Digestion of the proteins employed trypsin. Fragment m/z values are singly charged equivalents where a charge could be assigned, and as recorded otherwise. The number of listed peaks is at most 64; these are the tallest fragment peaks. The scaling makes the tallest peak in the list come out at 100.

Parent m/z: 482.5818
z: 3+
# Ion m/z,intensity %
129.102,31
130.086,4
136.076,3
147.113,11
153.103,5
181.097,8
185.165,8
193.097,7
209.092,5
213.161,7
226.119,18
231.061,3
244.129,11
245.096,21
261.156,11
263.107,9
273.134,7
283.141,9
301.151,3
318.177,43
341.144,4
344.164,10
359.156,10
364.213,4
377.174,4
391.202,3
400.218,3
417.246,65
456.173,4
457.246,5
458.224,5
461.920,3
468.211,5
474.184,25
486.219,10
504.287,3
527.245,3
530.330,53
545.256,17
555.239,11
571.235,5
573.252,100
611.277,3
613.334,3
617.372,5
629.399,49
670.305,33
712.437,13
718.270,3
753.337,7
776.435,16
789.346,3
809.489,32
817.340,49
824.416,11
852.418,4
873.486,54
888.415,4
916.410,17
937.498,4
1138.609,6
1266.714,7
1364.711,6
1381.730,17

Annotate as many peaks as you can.
129.102 = y1-H2O, 130.086 = y1-NH3, 147.113 = y1, 185.165 = int(VL-CO), 213.161 = int(VL), 226.119 = b2-H2O, 231.061 = int(DD), 244.129 = b2, 245.096 = int(PM[+15.9949]), 261.156 = y2, 301.151 = y3-NH3, 318.177 = y3, 341.144 = b3-H2O, 344.164 = int(VPM[+15.9949]), 359.156 = b3, 400.218 = y4-NH3, 417.246 = y4, 456.173 = b4-H2O, 457.246 = int(PM[+15.9949]VL), 458.224 = int(KDDV), 474.184 = b4, 530.330 = y5, 545.256 = a5, 555.239 = b5-H2O, 573.252 = b5, 613.334 = int(PM[+15.9949]VLVG), 629.399 = y6, 670.305 = b6, 712.437 = y7-CH4SO, 753.337 = b7-CH4SO, 776.435 = y7, 789.346 = a7, 809.489 = y8-CH4SO, 817.340 = b7, 873.486 = y8, 888.415 = a8, 916.410 = b8, 1138.609 = y11-CH4SO, 1266.714 = y12-CH4SO

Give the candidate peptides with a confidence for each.
DKDDVPM[+15.9949]VLVGNK (0.99)